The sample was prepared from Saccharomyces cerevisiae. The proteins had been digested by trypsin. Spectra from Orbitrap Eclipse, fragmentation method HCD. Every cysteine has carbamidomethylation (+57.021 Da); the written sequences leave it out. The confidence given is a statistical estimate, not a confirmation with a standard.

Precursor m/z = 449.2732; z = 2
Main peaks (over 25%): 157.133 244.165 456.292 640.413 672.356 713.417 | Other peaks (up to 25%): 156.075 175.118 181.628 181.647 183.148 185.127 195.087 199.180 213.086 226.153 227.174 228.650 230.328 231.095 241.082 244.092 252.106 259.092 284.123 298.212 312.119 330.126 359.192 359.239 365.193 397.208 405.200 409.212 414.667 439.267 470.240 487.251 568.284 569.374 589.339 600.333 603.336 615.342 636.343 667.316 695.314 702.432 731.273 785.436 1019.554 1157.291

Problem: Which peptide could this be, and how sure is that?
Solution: ALLIQDPK
Probability correct: 0.99
Could also be: none found

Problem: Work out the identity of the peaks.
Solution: 157.13 is a2; 185.13 is b2; 226.15 is y2-H2O; 244.17 is y2; 298.21 is b3; 359.19 is y3; 487.25 is y4; 600.33 is y5; 713.42 is y6

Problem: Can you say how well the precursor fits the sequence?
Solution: Theoretical m/z = 449.2738, thus error = -1.4 ppm.